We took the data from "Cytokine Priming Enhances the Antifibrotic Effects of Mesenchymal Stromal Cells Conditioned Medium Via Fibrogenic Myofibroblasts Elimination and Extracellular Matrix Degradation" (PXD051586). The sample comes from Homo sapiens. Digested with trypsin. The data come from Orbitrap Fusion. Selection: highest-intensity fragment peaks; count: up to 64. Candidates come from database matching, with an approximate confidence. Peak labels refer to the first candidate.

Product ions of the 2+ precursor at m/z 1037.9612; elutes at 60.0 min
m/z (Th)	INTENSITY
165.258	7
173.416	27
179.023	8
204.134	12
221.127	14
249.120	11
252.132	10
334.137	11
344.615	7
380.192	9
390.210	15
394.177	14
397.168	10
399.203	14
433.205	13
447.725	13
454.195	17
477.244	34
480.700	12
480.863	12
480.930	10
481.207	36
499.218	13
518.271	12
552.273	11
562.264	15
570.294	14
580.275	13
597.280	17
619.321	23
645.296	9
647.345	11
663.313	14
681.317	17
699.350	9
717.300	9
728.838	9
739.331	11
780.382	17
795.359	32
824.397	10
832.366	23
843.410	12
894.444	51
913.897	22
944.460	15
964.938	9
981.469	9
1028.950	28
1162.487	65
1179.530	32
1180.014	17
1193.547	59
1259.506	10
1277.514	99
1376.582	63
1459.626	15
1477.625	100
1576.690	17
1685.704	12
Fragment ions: y2 at 204.134; y3 at 390.210; y5 at 518.271; y6 at 619.321; y8 at 843.410; y9 at 944.460; y11 at 1162.487; y12 at 1277.514; y13 at 1376.582; y14 at 1477.625; y14^2+ at 739.331; y15 at 1576.690; y16^2+ at 832.366; y17^2+ at 913.897; b2 at 249.120; b4 at 499.218; b16 at 1685.704; y12-18 at 1259.506; y14-18 at 1459.626; b3-18 at 394.177; b4-18 at 481.207; b5-18 at 580.275; b6-18 at 681.317; b7-18 at 780.382; a2 at 221.127; prec-18^2+ at 1028.950
Sequences that fit: {"FTYSVTVDGC[+58.0055]TSHTGAWGK": 0.99}
Share of listed intensity explained: 56%
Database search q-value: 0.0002
Protein: Collagen alpha-1(I) chain (COL1A1, P02452)
Measured neutral mass: 2073.908 Da
Order not fixed by the main ion series: F1-T2, G9-C10, S12-H13, G15-A16, G18-K19